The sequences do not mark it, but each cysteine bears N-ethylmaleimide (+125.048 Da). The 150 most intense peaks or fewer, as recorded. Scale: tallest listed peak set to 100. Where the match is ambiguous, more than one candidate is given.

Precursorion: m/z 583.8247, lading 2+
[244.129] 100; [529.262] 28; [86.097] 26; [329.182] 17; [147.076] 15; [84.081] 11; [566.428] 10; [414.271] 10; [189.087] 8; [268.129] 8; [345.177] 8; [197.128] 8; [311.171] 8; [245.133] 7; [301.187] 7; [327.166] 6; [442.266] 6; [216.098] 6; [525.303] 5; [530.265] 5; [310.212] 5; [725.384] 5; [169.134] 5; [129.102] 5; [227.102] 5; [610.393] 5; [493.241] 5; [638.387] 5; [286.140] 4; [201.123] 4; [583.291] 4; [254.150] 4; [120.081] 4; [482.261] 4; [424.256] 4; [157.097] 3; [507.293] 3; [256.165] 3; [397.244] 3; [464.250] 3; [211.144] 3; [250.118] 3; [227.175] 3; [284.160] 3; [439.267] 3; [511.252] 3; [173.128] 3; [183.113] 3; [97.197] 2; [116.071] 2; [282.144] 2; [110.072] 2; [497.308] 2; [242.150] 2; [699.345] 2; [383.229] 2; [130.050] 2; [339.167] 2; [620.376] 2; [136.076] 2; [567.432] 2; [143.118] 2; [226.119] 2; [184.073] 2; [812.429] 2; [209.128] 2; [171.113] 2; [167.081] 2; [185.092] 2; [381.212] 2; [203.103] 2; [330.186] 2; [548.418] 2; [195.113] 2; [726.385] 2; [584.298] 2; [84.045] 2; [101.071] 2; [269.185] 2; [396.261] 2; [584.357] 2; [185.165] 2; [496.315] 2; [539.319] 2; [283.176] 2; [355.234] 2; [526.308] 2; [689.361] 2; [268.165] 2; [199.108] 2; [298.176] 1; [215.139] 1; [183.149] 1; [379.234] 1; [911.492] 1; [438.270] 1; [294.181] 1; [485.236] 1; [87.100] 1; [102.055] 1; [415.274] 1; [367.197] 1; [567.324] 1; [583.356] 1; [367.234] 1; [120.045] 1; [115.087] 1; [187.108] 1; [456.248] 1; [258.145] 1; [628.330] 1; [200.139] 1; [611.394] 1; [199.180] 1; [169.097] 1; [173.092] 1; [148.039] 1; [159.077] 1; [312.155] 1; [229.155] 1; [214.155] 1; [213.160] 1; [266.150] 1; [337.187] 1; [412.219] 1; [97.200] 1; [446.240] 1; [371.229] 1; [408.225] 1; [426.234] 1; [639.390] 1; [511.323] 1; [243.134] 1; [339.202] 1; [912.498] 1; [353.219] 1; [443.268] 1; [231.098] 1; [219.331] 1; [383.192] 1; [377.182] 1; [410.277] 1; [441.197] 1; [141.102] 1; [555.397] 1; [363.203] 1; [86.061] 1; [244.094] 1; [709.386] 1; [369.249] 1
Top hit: LQSLPEGSLGR[Label:13C(6)15N(4)]
Estimated confidence: 40%
Peak identities: E-H2O immonium at 84.05; L/I immonium at 86.10; L/I immonium 13C at 87.10; Q immonium at 101.07; E immonium at 102.06; a_2 at 214.16; b_2 at 242.15; a_3 at 301.19; b_3-H2O at 311.17; b_3-NH3 at 312.16; b_3 at 329.18; b_3 13C at 330.19; y_3 at 355.23; a_4 at 414.27; a_4 13C at 415.27; b_4-H2O at 424.26; b_4 at 442.27; b_4 13C at 443.27; y_5-NH3 at 482.26; a_5 at 511.32; b_5 at 539.32; y_6 at 628.33; b_7 at 725.38; b_7 13C at 726.39

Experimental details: Digest: trypsin. Mass spectrometer: Q Exactive HF. Fragmentation method: HCD.